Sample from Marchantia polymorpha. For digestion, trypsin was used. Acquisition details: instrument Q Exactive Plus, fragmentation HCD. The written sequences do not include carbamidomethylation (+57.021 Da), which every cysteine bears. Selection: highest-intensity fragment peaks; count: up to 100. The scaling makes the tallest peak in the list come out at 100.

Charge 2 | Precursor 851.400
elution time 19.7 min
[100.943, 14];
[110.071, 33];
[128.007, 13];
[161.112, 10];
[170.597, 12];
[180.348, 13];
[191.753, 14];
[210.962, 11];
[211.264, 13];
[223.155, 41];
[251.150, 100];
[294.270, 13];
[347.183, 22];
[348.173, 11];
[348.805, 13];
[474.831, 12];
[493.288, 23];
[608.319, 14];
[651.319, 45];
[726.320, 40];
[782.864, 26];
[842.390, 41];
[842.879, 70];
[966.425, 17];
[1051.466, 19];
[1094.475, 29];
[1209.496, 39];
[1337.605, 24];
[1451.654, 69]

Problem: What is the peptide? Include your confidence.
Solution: HLNKDQEADQSNFR
Probability: 0.99

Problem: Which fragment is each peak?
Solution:
- 110.07: imm. H
- 223.16: a2
- 251.15: b2
- 347.18: b3-18
- 348.17: b3-17
- 493.29: b4
- 608.32: b5
- 651.32: y5
- 726.32: y12^2+
- 782.86: y13^2+
- 842.39: prec-18^2+
- 842.88: prec-17^2+
- 966.43: y8
- 1051.47: b9
- 1094.48: y9
- 1209.50: y10
- 1337.61: y11
- 1451.65: y12

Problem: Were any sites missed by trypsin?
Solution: Missed after K4; count 1.

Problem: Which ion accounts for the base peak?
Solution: Peak at m/z 251.150, assigned b2: the first 2 residues (HL), charge 1+.

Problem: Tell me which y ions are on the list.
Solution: y5, y8, y9, y10, y11, y12 and y13.